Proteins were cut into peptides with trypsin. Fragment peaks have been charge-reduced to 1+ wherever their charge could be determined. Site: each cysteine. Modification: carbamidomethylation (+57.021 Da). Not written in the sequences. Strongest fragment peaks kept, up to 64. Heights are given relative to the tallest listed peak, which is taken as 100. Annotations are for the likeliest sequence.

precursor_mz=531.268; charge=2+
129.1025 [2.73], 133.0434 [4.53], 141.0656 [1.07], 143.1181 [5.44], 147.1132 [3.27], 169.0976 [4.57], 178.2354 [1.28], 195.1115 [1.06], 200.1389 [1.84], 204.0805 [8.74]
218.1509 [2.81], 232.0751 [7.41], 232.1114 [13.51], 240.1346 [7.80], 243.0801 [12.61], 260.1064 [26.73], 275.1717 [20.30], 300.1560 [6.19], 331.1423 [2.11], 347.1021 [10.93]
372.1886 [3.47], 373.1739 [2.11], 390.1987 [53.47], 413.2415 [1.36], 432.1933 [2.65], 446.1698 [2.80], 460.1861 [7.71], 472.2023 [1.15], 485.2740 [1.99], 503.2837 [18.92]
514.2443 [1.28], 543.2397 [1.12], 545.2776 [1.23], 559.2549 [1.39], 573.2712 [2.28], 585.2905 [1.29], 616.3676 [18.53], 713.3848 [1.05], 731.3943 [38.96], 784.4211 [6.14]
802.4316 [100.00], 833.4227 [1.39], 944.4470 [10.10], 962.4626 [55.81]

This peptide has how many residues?
Length: 10 residues.

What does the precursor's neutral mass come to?
1060.521 Da, found by subtracting 1.00728 from the m/z and multiplying the difference by 2.

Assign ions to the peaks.
147.1132 y1; 218.1509 y2; 275.1717 y3; 390.1987 y4; 503.2837 y5; 616.3676 y6; 731.3943 y7; 802.4316 y8; 962.4626 y9; 260.1064 b2; 331.1423 b3; 446.1698 b4; 559.2549 b5; 129.1025 y1-H2O; 200.1389 y2-H2O; 372.1886 y4-H2O; 373.1739 y4-NH3; 713.3848 y7-H2O; 784.4211 y8-H2O; 944.4470 y9-H2O; 232.1114 a2; 204.0805 int(CA-CO); 232.0751 int(CA); 300.1560 int(ADL); 347.1021 int(CAD); 413.2415 int(ADLI); 460.1861 int(CADL); 133.0434 imm C(cam)

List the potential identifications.
VCADLIN[+0.9840]GAK
Estimated probability: 99%